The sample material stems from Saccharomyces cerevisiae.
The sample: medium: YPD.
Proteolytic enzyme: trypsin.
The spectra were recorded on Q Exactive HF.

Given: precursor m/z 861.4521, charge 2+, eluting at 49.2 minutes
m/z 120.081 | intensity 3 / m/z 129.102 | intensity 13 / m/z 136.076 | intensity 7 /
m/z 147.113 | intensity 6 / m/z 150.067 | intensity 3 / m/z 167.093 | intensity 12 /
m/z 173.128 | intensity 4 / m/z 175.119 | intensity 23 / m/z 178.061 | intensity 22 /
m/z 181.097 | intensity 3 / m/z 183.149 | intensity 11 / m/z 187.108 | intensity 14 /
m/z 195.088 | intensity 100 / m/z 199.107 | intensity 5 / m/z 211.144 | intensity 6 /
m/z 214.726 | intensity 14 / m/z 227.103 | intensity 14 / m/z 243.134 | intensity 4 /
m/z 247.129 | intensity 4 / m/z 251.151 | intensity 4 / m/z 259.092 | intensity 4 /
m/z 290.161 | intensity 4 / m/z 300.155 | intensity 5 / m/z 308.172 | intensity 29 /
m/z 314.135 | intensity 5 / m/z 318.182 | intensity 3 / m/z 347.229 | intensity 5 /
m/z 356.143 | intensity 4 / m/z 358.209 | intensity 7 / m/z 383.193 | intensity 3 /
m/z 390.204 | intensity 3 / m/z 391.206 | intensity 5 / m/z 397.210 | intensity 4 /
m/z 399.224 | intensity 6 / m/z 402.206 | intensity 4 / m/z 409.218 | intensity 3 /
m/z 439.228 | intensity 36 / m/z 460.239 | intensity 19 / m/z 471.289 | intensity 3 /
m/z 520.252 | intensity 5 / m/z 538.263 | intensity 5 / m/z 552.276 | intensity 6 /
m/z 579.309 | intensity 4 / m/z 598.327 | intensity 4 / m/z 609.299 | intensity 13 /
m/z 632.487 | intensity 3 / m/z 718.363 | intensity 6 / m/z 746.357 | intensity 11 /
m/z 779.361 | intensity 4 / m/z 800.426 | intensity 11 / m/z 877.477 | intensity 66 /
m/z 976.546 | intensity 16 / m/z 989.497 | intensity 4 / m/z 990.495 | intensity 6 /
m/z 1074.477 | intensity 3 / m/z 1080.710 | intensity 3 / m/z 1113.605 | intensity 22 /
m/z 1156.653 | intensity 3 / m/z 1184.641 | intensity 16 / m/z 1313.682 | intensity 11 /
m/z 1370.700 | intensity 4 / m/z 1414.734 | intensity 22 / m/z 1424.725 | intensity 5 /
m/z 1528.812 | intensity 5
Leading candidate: GHITEAHVPIIDTYR
Confidence in the match: 99%
Modifications: none
Intensity explained: 63%
Bonds covered: 9 of 14
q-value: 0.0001
Source protein: NADPH-dependent aldose reductase GRE3 (GRE3, P38715)
Location: 139-153
Neutral mass: 1720.890 Da
Residues the ladder does not order: G1-H2, P9-D12, T13-Y14
Peaks accounted for:
195.088 → b2
877.477 → y7
439.228 → y3
308.172 → b3
175.119 → y1
1113.605 → y9
1414.734 → y12
976.546 → y8
1184.641 → y10
609.299 → b6
167.093 → a2
746.357 → b7
1313.682 → y11
183.149 → internal PI-CO
136.076 → imm. Y
211.144 → internal PI
718.363 → a7
520.252 → b5-H2O
391.206 → b4-H2O
538.263 → b5
251.151 → internal HI
290.161 → b3-H2O
409.218 → b4